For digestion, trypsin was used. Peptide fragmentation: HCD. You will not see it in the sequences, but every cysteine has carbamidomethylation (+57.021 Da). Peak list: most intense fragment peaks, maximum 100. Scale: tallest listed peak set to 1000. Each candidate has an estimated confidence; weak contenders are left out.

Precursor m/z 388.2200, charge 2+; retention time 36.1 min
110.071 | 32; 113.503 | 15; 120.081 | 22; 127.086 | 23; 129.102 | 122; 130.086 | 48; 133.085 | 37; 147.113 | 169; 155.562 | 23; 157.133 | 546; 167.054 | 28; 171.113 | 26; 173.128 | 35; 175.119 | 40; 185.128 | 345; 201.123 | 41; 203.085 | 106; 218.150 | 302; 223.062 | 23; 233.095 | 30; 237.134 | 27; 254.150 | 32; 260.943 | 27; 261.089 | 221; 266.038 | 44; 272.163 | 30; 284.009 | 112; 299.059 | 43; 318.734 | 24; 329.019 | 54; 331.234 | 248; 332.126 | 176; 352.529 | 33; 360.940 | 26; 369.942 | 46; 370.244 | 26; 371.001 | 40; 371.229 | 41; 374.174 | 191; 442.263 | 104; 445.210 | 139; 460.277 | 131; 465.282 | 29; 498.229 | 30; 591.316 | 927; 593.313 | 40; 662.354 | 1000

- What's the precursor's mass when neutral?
  That works out to 774.425 Da: (m/z − 1.00728) × 2.

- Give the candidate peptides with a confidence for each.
  LAMELAK, probability 90%

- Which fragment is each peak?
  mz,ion
147.113,y1
218.150,y2
331.234,y3
460.277,y4
591.316,y5
662.354,y6
185.128,b2
445.210,b4
129.102,y1-H2O
130.086,y1-NH3
201.123,y2-NH3
442.263,y4-H2O
157.133,a2
203.085,internal AM
233.095,internal ME-CO
261.089,internal ME
332.126,internal AME
374.174,internal MEL

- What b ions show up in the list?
  b2 and b4.

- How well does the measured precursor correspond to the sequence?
  m/z (calc) = 388.2228; error = -7.1 ppm.